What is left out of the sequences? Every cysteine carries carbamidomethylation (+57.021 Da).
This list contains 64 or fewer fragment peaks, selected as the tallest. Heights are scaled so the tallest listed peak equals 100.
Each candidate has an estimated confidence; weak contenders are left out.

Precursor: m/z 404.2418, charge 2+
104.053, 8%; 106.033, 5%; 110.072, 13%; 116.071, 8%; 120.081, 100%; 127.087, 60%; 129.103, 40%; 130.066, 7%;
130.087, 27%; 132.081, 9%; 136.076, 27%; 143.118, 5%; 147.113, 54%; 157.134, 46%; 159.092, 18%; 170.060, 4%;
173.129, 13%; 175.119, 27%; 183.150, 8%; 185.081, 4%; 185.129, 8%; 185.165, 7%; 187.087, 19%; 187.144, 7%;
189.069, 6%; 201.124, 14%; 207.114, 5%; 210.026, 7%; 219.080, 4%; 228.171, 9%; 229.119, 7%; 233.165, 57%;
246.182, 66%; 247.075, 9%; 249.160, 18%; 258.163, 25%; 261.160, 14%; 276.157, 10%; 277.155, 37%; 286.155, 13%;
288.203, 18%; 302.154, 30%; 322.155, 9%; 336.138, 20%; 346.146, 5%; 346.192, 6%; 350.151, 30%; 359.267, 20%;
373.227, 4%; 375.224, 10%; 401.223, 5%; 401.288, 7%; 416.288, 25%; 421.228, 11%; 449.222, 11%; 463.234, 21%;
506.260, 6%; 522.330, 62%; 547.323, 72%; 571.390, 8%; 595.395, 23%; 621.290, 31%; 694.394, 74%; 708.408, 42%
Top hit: IFMGIVK, confident, 99%
Modified residues: none
Elemental formula: C39H66N8O8S
Calculated monoisotopic mass: 806.4724 Da
Mass error: -4.2 ppm
Backbone bonds with an ion: 6 of 6
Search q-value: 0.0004
Precursor neutral mass: 806.469 Da
Fragment annotation: 147.113: y1 | 246.182: y2 | 359.267: y3 | 416.288: y4 | 547.323: y5 | 694.394: y6 | 261.160: b2 | 449.222: b4 | 129.103: y1-H2O | 130.087: y1-NH3 | 228.171: y2-H2O | 233.165: a2 | 421.228: a4 | 302.154: internal MGI | 336.138: internal FMG | 401.223: internal MGIV | 104.053: imm. M | 120.081: imm. F

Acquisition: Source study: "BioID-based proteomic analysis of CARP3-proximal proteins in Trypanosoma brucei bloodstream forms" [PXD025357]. The biological source of the sample is Trypanosoma brucei. Recorded for this sample: material: cells; time: bloodstream form. Proteolytic enzyme: trypsin. The instrument was Q Exactive. The software merged each recognised isotope cluster into one peak at charge 1.